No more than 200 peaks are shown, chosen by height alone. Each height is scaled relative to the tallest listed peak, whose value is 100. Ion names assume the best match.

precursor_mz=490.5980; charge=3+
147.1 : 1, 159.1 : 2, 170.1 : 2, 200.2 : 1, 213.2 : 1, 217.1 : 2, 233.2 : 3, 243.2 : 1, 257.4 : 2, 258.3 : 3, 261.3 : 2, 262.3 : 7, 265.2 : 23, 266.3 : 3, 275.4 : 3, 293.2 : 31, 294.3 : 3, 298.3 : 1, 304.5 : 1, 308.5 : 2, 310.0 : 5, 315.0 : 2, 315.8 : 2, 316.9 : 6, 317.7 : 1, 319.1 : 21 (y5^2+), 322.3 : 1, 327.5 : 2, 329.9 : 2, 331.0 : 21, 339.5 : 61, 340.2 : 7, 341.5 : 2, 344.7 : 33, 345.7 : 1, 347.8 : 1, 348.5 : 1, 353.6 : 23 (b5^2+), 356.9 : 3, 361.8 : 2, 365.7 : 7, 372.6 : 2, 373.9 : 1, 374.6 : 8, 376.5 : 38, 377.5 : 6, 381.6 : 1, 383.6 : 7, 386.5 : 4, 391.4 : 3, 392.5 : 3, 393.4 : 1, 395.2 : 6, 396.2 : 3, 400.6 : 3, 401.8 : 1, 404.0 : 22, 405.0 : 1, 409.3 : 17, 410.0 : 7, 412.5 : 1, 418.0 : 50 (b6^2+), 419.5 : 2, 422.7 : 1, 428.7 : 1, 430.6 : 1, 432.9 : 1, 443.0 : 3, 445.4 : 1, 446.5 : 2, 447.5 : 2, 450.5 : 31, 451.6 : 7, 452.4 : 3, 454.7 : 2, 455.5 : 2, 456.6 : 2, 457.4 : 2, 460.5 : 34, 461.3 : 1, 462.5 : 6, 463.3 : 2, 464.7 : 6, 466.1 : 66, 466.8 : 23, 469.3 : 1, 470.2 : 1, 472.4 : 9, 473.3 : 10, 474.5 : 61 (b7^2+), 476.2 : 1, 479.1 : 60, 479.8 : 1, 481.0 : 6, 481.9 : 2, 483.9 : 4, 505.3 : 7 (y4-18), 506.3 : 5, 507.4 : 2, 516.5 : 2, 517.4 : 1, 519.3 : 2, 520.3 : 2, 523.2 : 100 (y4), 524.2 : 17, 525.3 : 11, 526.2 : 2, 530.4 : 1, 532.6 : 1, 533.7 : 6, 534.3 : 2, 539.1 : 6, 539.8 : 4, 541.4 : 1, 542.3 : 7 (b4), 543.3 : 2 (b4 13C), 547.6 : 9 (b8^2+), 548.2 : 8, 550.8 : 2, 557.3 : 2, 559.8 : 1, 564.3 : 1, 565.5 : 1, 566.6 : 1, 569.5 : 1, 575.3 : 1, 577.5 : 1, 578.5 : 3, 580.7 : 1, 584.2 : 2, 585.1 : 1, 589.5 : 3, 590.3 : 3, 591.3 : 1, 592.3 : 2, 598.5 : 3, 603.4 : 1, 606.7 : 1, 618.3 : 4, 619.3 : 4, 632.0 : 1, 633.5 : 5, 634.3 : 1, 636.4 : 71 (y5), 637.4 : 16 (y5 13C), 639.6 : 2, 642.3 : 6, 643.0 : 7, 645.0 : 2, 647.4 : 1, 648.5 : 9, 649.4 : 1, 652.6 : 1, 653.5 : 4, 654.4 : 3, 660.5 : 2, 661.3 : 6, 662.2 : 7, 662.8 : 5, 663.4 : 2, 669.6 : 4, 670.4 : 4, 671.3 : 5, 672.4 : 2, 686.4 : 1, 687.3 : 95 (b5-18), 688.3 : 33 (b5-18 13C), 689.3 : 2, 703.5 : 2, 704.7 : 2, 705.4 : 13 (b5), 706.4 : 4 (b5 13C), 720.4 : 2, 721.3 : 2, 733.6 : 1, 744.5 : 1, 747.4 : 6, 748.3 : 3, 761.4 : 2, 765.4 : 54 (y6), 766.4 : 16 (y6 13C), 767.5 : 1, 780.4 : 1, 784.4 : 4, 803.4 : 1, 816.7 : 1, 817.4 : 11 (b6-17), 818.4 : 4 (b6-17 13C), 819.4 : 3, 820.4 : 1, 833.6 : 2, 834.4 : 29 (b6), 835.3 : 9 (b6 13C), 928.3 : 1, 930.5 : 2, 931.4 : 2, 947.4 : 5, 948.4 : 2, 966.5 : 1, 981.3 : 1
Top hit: WKNLYELFTQK
ID confidence: 0.99
Close rivals: n/a
Modified residues: none | Formula: C71H104N16O18 | Theoretical neutral mass: 1468.7715 Da | Precursor mass error: +0.5 ppm | Intensity explained: 40% | Cleavages seen: 5 of 10 | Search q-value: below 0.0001 | Protein: RRM domain-containing protein (BEMITA_LOCUS9693, A0A9P0AGH0) | Residues: 323-333 | Species: Bemisia tabaci | Precursor neutral mass: 1468.772 Da | Order not fixed by the main ion series: W1-L4, T9-K11

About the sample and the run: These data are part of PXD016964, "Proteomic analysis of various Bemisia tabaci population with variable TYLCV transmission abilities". Sample from Bemisia tabaci. The sample: material: whole adult insects; medium: cotton seedlings. Digestion protease: trypsin. Measurements were performed with LTQ Orbitrap Velos as the instrument. The fragment scans are low resolution (about ±0.5 m/z).